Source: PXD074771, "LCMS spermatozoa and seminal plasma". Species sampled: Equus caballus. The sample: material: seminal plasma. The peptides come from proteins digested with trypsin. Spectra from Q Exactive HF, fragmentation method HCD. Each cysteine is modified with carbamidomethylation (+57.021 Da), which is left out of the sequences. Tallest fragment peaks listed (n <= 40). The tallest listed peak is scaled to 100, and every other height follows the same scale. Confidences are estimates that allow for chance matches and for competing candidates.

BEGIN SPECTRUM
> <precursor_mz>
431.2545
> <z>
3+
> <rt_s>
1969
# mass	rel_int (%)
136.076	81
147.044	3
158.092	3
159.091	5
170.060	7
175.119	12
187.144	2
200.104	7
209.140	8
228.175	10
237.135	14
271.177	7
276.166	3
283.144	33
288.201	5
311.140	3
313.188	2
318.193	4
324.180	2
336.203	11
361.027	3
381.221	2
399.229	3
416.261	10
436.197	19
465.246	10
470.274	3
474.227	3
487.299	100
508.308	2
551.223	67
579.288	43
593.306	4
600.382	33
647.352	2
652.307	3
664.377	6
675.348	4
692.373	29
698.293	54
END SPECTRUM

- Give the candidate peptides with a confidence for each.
  HVVENLIAQIR
Estimated confidence: secure, 99%

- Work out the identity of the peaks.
  158.092  y1-NH3
175.119  y1
200.104  internal AQ
209.140  a2
237.135  b2
271.177  y2-NH3
288.201  y2
313.188  internal IAQ
318.193  b3-H2O
336.203  b3
416.261  y3
465.246  b4
470.274  y4-NH3
487.299  y4
579.288  b5
600.382  y5
664.377  a6
675.348  b6-NH3
692.373  b6

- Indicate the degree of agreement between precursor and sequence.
  Error in ppm: +0.7 (calculated m/z 431.2542).

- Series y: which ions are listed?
  y1, y2, y3, y4 and y5.

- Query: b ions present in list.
  b2, b3, b4, b5 and b6.

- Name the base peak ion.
  Ion y4 is the peak at m/z 487.299: the last 4 residues (AQIR), charge 1+.